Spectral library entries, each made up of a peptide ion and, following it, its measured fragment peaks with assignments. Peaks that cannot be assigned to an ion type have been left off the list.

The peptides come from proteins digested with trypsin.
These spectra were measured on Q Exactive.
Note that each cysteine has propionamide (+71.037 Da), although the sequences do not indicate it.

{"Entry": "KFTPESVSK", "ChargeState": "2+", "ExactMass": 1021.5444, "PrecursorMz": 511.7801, "moz": [120.0810, 129.1026, 130.0868, 147.1130, 216.1344, 234.1452, 276.1714, 314.1354, 377.2191, 413.2004, 420.2469, 503.2705, 646.3419, 747.3899, 876.4463, 894.4577], "rel": [84, 999, 127, 180, 63, 198, 92, 79, 60, 61, 114, 83, 439, 301, 68, 232], "assignment": ["imm(F)", "y1-H2O", "y1-NH3", "y1", "y2-H2O", "y2", "b2", "PES internal", "b3", "PESV internal", "y4", "p-NH3++", "y6", "y7", "b8", "y8"]}
Estimated confidence: 99%

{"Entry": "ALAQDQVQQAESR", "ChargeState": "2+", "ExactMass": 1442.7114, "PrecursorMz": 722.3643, "moz": [101.0715, 157.1338, 175.1195, 185.1287, 200.1030, 244.0938, 262.1515, 391.1942, 462.2292, 590.2856, 718.3478, 817.4167, 945.4775, 1060.5045, 1188.5598, 1242.5660, 1259.6029], "rel": [250, 799, 612, 889, 306, 205, 701, 320, 563, 638, 970, 527, 494, 999, 299, 404, 378], "assignment": ["imm(Q)", "a2", "y1", "b2", "AQ internal", "QD internal", "y2", "y3", "y4", "y5", "y6", "y7", "y8", "y9", "y10", "y11-NH3", "y11"]}
Estimated confidence: 99%

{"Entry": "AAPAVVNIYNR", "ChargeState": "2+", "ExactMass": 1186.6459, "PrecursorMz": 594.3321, "moz": [115.0870, 136.0758, 175.1189, 240.1340, 268.1657, 311.1721, 452.2253, 523.2933, 565.3107, 679.3528, 778.4210, 877.4915, 948.5275, 1045.5831], "rel": [144, 372, 299, 169, 540, 126, 251, 255, 150, 697, 999, 766, 481, 249], "assignment": ["a2", "imm(Y)", "y1", "b3", "PAV internal", "b4", "y3", "y9++", "y4", "y5", "y6", "y7", "y8", "y9"]}
Estimated confidence: 99%